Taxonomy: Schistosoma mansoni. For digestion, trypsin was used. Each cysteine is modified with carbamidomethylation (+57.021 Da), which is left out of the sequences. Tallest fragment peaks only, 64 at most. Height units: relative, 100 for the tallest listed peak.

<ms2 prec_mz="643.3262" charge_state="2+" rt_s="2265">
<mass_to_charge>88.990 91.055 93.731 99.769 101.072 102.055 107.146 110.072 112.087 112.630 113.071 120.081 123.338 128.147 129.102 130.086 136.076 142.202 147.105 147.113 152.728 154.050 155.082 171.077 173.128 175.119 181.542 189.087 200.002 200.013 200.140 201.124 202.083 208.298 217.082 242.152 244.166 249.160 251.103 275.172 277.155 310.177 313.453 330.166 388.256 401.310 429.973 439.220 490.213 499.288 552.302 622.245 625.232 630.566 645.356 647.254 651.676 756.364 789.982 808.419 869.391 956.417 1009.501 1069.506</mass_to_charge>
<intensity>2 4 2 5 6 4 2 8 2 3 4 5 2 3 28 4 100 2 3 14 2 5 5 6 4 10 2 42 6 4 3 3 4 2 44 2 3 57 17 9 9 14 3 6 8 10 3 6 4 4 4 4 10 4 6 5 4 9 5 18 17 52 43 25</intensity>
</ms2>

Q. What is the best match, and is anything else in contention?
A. LYSNYEQLGAK (prob. 0.99)

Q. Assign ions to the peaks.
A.
* 136.08 = imm(Y)
* 249.16 = a2
* 1009.50 = y9
* 129.10 = y1-H2O
* 808.42 = y7
* 147.11 = y1
* 277.16 = b2
* 275.17 = y3
* 388.26 = y4
* 645.36 = y6
* 101.07 = imm(Q)
* 102.06 = imm(E)
* 499.29 = y5-NH3
* 130.09 = y1-NH3
* 201.12 = y2-NH3
* 200.14 = y2-H2O
* 242.15 = LGA internal